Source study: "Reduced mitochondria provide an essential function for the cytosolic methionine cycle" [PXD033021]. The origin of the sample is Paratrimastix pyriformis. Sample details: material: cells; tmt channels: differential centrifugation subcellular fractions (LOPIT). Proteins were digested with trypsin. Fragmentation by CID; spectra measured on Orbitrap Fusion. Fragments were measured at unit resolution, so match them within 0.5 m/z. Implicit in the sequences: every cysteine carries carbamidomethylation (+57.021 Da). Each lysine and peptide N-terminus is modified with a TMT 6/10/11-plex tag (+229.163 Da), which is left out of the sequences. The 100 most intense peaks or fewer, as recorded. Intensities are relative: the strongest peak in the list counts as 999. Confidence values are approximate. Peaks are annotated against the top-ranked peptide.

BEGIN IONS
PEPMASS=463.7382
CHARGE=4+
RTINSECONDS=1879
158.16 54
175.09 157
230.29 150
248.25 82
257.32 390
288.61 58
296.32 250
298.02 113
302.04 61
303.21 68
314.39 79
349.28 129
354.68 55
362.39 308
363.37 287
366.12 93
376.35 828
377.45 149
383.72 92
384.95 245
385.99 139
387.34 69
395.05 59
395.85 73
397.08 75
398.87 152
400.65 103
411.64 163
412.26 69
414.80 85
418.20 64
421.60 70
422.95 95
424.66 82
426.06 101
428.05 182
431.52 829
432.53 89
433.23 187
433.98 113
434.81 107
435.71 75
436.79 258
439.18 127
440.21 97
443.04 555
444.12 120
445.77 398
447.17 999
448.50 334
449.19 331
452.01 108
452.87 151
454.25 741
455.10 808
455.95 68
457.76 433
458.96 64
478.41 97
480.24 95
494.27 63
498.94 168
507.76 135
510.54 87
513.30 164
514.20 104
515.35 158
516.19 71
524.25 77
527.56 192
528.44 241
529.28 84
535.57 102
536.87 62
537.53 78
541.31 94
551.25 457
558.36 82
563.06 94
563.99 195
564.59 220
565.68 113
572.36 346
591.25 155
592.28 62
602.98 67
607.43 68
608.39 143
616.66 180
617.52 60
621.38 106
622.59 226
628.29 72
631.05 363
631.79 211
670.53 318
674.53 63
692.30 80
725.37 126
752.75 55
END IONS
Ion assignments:
mz,ion
257.32,y(2)++
296.32,b(3)++
376.35,y(1)
377.45,y(1) M+1
447.17,b(6)++
454.25,b(2)
480.24,y(6)++
513.30,y(2)
551.25,y(8)++
564.59,b(8)++
591.25,b(3)
592.28,b(3) M+1
628.29,y(3)
670.53,b(10)++
725.37,y(4)
Peptide: SHHCAAYAPDHK (confident)
Mods: only the fixed ones; Formula: C75[13C]8H124N22[15N]2O22S; Theoretical neutral mass: 1850.9252 Da; Precursor mass error: -0.8 ppm; Explained intensity: 28%; Bonds covered: 8 of 11; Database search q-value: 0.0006; Protein's organism: Paratrimastix pyriformis; Stretches of unproven order: S1-H2, Y7-A8